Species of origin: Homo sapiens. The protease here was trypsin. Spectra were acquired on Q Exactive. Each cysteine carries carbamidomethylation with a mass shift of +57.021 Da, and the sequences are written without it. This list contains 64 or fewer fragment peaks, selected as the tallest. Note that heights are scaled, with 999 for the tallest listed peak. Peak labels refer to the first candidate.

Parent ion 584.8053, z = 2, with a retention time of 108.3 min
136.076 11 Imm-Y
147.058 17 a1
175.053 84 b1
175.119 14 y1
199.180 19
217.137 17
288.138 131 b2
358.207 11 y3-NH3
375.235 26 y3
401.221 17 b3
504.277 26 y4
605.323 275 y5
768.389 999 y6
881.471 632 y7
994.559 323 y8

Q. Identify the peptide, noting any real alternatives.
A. (+43.01)-MLLYTEVTR
Estimated confidence: very likely, 85%

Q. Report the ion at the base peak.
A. The m/z 768.389 peak is y6, meaning the last 6 residues (YTEVTR), charge 1+.